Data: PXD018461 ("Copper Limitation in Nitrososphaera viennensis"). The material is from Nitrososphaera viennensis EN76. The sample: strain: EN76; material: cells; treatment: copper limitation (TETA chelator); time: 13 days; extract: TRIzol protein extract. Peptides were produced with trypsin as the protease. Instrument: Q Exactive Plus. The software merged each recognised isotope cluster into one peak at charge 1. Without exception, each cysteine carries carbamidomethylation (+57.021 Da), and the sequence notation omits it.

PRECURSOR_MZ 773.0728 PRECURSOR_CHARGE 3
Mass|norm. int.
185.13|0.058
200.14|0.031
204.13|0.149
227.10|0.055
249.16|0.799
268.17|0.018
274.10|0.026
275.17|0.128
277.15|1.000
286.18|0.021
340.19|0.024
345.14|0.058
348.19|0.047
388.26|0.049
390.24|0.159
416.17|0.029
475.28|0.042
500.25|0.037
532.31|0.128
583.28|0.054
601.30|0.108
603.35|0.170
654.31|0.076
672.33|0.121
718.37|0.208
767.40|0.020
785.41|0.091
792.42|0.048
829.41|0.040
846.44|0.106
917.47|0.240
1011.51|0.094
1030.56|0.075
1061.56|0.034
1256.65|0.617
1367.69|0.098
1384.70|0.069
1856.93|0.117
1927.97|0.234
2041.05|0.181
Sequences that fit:
1) LYIATGDAKQPELAQDAGSLAGK, high, 99%
Error: +0.2 ppm
Bond coverage: 16 of 22
Stretches of unproven order: L1-Y2, T5-D7, A8-K9, P11-E12, G22-K23
Marked peaks:
204.13 → y(2) +GK
275.17 → y(3) +A
388.26 → y(4) +L
475.28 → y(5) +S
532.31 → y(6) +G
603.35 → y(7) +A
718.37 → y(8) +D
846.44 → y(9) +Q
917.47 → y(10) +A
1030.56 → y(11) +L
1256.65 → y(13) +PE
1384.70 → y(14) +Q
792.42 → y(16)^2 +AK
1856.93 → y(19) +TGD
1927.97 → y(20) +A
2041.05 → y(21) +I
277.15 → b(2) +LY
390.24 → b(3) +I
1061.56 → b(10)
829.41 → y(9)-NH3
1367.69 → y(14)-NH3
249.16 → a(2)
767.40 → p-NH3^3
185.13 → internal IA
200.14 → internal AK
227.10 → internal PE
268.17 → internal IAT-H2O
274.10 → internal TGD
286.18 → internal IAT
340.19 → internal PEL
345.14 → internal ATGD
348.19 → internal YIA
654.31 → internal PELAQD